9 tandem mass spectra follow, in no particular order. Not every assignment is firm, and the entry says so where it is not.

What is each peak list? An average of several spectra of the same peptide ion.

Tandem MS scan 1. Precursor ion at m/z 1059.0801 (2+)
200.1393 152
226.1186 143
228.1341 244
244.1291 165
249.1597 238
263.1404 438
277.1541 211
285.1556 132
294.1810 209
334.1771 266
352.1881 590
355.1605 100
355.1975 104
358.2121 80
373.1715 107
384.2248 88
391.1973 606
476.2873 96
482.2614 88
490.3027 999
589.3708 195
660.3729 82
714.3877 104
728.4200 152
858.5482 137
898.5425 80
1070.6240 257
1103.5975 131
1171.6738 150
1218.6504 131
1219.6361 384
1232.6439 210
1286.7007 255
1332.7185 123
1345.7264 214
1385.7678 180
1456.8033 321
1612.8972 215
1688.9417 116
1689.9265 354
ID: YIN[Deamidated]IGVAVDTPN[Deamidated]GLVVPVFK (confident, 99%)
Annotated peaks:
200.1393 152 ?
226.1186 143 ?
228.1341 244 int(GVA)
244.1291 165 ?
249.1597 238 a2+
263.1404 438 ?
277.1541 211 b2+
285.1556 132 ?
294.1810 209 y2+
334.1771 266 ?
352.1881 590 ?
355.1605 100 ?
355.1975 104 ?
358.2121 80 ?
373.1715 107 ?
384.2248 88 ?
391.1973 606 ?
476.2873 96 ?
482.2614 88 int(PN[Deamidated]GLV)
490.3027 999 y4+
589.3708 195 y5+
660.3729 82 ?
714.3877 104 b7-H2O+
728.4200 152 ?
858.5482 137 y8+
898.5425 80 ?
1070.6240 257 y10+
1103.5975 131 ?
1171.6738 150 y11+
1218.6504 131 ?
1219.6361 384 ?
1232.6439 210 ?
1286.7007 255 y12+
1332.7185 123 ?
1345.7264 214 ?
1385.7678 180 y13+
1456.8033 321 y14+
1612.8972 215 y16+
1688.9417 116 ?
1689.9265 354 ?

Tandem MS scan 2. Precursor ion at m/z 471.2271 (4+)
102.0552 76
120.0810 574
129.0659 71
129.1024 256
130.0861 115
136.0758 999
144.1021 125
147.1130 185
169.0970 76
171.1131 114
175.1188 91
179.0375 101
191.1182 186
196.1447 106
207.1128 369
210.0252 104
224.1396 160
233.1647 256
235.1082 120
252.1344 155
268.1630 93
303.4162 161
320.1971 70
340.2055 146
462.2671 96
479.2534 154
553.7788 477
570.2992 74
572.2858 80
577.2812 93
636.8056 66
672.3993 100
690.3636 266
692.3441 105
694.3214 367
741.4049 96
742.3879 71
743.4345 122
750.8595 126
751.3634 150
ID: YAFIDEADHKTEDSLK (confident, 99%)
Annotated peaks:
102.0552 76 immonium E
120.0810 574 immonium F
129.0659 71 ?
129.1024 256 y1-H2O+
130.0861 115 y1-NH3+
136.0758 999 immonium Y
144.1021 125 ?
147.1130 185 y1+
169.0970 76 ?
171.1131 114 ?
175.1188 91 ?
179.0375 101 ?
191.1182 186 ?
196.1447 106 ?
207.1128 369 a2+
210.0252 104 ?
224.1396 160 ?
233.1647 256 ?
235.1082 120 b2+
252.1344 155 ?
268.1630 93 ?
303.4162 161 ?
320.1971 70 ?
340.2055 146 ?
462.2671 96 ?
479.2534 154 y8++
553.7788 477 ?
570.2992 74 ?
572.2858 80 y10++
577.2812 93 ?
636.8056 66 y11++
672.3993 100 ?
690.3636 266 ?
692.3441 105 y6+
694.3214 367 y12++
741.4049 96 ?
742.3879 71 ?
743.4345 122 ?
750.8595 126 y13++
751.3634 150 y13++ isotope

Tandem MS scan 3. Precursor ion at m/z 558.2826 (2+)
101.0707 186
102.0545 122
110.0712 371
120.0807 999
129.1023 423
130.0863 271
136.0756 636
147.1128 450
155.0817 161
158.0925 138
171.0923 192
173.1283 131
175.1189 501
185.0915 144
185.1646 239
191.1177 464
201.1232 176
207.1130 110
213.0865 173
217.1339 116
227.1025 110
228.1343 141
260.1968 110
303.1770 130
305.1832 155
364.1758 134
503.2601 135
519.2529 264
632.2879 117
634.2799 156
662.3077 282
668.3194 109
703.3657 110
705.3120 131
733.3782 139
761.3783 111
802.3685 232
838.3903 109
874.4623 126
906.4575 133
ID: GSPDDALAEIK (probable, 90%)
Annotated peaks:
101.0707 186 ?
102.0545 122 immonium E
110.0712 371 ?
120.0807 999 ?
129.1023 423 y1-H2O+
130.0863 271 y1-NH3+
136.0756 636 ?
147.1128 450 y1+
155.0817 161 ?
158.0925 138 ?
171.0923 192 ?
173.1283 131 ?
175.1189 501 ?
185.0915 144 ?
185.1646 239 ?
191.1177 464 ?
201.1232 176 ?
207.1130 110 ?
213.0865 173 ?
217.1339 116 ?
227.1025 110 ?
228.1343 141 ?
260.1968 110 y2+
303.1770 130 ?
305.1832 155 ?
364.1758 134 ?
503.2601 135 ?
519.2529 264 ?
632.2879 117 ?
634.2799 156 ?
662.3077 282 ?
668.3194 109 ?
703.3657 110 ?
705.3120 131 ?
733.3782 139 ?
761.3783 111 ?
802.3685 232 ?
838.3903 109 b9-H2O+
874.4623 126 y8+
906.4575 133 ?

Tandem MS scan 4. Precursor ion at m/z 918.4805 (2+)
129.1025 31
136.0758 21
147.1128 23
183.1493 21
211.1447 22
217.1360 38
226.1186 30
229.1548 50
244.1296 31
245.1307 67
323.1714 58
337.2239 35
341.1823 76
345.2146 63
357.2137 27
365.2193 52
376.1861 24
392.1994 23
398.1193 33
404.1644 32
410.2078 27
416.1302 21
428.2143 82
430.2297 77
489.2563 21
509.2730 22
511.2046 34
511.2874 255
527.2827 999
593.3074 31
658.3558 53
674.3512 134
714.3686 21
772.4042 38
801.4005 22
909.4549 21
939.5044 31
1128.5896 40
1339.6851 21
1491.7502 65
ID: YFRPAEVETLLGDPTK (possible, 60%)
Annotated peaks:
129.1025 31 y1-H2O+
136.0758 21 immonium Y
147.1128 23 y1+
183.1493 21 ?
211.1447 22 ?
217.1360 38 ?
226.1186 30 ?
229.1548 50 ?
244.1296 31 ?
245.1307 67 ?
323.1714 58 ?
337.2239 35 ?
341.1823 76 ?
345.2146 63 y3+
357.2137 27 ?
365.2193 52 ?
376.1861 24 ?
392.1994 23 ?
398.1193 33 ?
404.1644 32 ?
410.2078 27 ?
416.1302 21 ?
428.2143 82 ?
430.2297 77 ?
489.2563 21 ?
509.2730 22 ?
511.2046 34 ?
511.2874 255 ?
527.2827 999 ?
593.3074 31 ?
658.3558 53 ?
674.3512 134 ?
714.3686 21 ?
772.4042 38 ?
801.4005 22 ?
909.4549 21 p-H2O++
939.5044 31 ?
1128.5896 40 ?
1339.6851 21 ?
1491.7502 65 b13+

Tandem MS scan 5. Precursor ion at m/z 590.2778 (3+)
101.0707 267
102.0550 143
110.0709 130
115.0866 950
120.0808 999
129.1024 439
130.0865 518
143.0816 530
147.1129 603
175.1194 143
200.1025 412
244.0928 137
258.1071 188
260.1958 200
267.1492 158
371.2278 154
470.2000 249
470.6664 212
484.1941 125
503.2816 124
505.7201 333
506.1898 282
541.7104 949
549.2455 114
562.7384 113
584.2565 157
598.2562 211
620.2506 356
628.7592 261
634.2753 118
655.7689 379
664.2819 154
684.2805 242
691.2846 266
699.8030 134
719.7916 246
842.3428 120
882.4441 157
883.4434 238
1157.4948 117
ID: AAGAELVGMEDLADQIK and a potassium ion in place of a proton (+37.956 Da), position not fixed by the fragments (probable, 90%)
Annotated peaks:
101.0707 267 immonium Q
102.0550 143 immonium E
110.0709 130 ?
115.0866 950 a2+
120.0808 999 ?
129.1024 439 y1-H2O+
130.0865 518 y1-NH3+
143.0816 530 b2+
147.1129 603 y1+
175.1194 143 ?
200.1025 412 b3+
244.0928 137 ?
258.1071 188 int(GAE)
260.1958 200 y2+
267.1492 158 ?
371.2278 154 y3-NH3+
470.2000 249 ?
470.6664 212 ?
484.1941 125 ?
503.2816 124 y4+
505.7201 333 ?
506.1898 282 ?
541.7104 949 ?
549.2455 114 ?
562.7384 113 ?
584.2565 157 ?
598.2562 211 ?
620.2506 356 ?
628.7592 261 ?
634.2753 118 ?
655.7689 379 ?
664.2819 154 ?
684.2805 242 ?
691.2846 266 ?
699.8030 134 ?
719.7916 246 ?
842.3428 120 ?
882.4441 157 ?
883.4434 238 ?
1157.4948 117 y10+

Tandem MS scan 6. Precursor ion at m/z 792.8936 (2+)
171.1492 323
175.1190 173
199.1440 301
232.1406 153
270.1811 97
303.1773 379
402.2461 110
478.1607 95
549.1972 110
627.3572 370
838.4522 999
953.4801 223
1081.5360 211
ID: VVASM[Oxidation]QDPNPQVAGR (confident, 99%)
Annotated peaks:
171.1492 323 a2+
175.1190 173 y1+
199.1440 301 b2+
232.1406 153 y2+
270.1811 97 b3+
303.1773 379 y3+
402.2461 110 y4+
478.1607 95 int(SM[Oxidation]QD)
549.1972 110 ?
627.3572 370 y6+
838.4522 999 y8+
953.4801 223 y9+
1081.5360 211 y10+

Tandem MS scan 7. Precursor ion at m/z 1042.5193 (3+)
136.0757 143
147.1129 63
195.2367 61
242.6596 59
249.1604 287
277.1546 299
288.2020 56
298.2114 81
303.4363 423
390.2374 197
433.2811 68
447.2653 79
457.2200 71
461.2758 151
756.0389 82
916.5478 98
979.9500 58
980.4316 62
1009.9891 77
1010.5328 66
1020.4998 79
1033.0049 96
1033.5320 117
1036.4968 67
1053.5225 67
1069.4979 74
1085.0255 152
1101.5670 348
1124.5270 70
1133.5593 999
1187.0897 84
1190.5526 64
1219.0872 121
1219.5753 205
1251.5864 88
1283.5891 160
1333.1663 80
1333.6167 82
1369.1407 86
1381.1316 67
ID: YILAVEGNPPLGEQGM[Oxidation]FC[Carbamidomethyl]ISSGRPFIEK (probable, 90%)
Annotated peaks:
136.0757 143 immonium Y
147.1129 63 y1+
195.2367 61 ?
242.6596 59 ?
249.1604 287 a2+
277.1546 299 b2+
288.2020 56 ?
298.2114 81 int(ILA)
303.4363 423 ?
390.2374 197 b3+
433.2811 68 a4+
447.2653 79 ?
457.2200 71 ?
461.2758 151 b4+
756.0389 82 ?
916.5478 98 ?
979.9500 58 y17++
980.4316 62 ?
1009.9891 77 ?
1010.5328 66 ?
1020.4998 79 ?
1033.0049 96 ?
1033.5320 117 ?
1036.4968 67 y18++
1053.5225 67 ?
1069.4979 74 ?
1085.0255 152 y19++
1101.5670 348 y20-CH4SO++
1124.5270 70 ?
1133.5593 999 y20++
1187.0897 84 y22-CH4SO++
1190.5526 64 ?
1219.0872 121 y22++
1219.5753 205 y22++ isotope
1251.5864 88 ?
1283.5891 160 y23++
1333.1663 80 ?
1333.6167 82 ?
1369.1407 86 b25++
1381.1316 67 ?

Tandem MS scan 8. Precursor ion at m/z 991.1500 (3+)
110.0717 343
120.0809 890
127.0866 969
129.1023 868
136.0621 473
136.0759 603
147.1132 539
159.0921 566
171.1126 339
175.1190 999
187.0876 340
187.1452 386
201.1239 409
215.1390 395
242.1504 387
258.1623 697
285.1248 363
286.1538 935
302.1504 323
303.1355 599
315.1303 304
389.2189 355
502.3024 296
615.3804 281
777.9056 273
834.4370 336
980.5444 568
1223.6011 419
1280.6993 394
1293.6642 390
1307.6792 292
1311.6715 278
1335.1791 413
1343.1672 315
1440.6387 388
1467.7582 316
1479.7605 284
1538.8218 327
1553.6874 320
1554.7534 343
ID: VWTDEESN[Deamidated]QTIIAGM[Oxidation]GELHLDIIVDR (likely, 80%); else VWTDEESNQ[Deamidated]TIIAGM[Oxidation]GELHLDIIVDR (unlikely, 5%)
Annotated peaks for the first candidate:
110.0717 343 immonium H
120.0809 890 ?
127.0866 969 ?
129.1023 868 ?
136.0621 473 ?
136.0759 603 ?
147.1132 539 ?
159.0921 566 immonium W
171.1126 339 ?
175.1190 999 y1+
187.0876 340 ?
187.1452 386 ?
201.1239 409 ?
215.1390 395 ?
242.1504 387 int(IAG)
258.1623 697 a2+
285.1248 363 ?
286.1538 935 b2+
302.1504 323 ?
303.1355 599 ?
315.1303 304 ?
389.2189 355 y3+
502.3024 296 y4+
615.3804 281 y5+
777.9056 273 y14++
834.4370 336 y15++
980.5444 568 y8+
1223.6011 419 ?
1280.6993 394 ?
1293.6642 390 ?
1307.6792 292 ?
1311.6715 278 ?
1335.1791 413 ?
1343.1672 315 ?
1440.6387 388 ?
1467.7582 316 ?
1479.7605 284 ?
1538.8218 327 ?
1553.6874 320 ?
1554.7534 343 y14+

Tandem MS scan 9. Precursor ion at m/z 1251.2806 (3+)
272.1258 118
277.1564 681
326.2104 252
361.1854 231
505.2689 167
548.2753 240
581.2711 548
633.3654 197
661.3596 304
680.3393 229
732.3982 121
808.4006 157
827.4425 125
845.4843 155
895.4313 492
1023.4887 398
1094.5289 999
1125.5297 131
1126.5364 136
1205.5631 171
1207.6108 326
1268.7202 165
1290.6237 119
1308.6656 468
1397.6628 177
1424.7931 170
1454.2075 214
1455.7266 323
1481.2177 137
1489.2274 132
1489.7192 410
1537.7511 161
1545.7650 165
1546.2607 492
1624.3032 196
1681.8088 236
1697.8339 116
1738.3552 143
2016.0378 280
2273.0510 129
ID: YLLDGVIALVDAVHADEQMN[Deamidated]QFTIAQSQVGYADR (possible, 50%); else YLLDGVIALVDAVHADEQ[Deamidated]MNQFTIAQSQVGYADR (possible, 45%)
Annotated peaks for the first candidate:
272.1258 118 int(DGV)
277.1564 681 b2+
326.2104 252 ?
361.1854 231 y3+
505.2689 167 b4+
548.2753 240 ?
581.2711 548 y5+
633.3654 197 a6+
661.3596 304 b6+
680.3393 229 y6+
732.3982 121 ?
808.4006 157 y7+
827.4425 125 ?
845.4843 155 b8+
895.4313 492 y8+
1023.4887 398 y9+
1094.5289 999 y10+
1125.5297 131 ?
1126.5364 136 ?
1205.5631 171 y21++
1207.6108 326 y11+
1268.7202 165 ?
1290.6237 119 ?
1308.6656 468 y12+
1397.6628 177 y25++
1424.7931 170 ?
1454.2075 214 y26++
1455.7266 323 y13+
1481.2177 137 y27-NH3++
1489.2274 132 ?
1489.7192 410 y27++
1537.7511 161 y28-NH3++
1545.7650 165 ?
1546.2607 492 y28++
1624.3032 196 y30++
1681.8088 236 y31++
1697.8339 116 ?
1738.3552 143 y32++
2016.0378 280 ?
2273.0510 129 y20+

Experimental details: The sample analysed here came from Escherichia coli. Method used for fragmentation: HCD.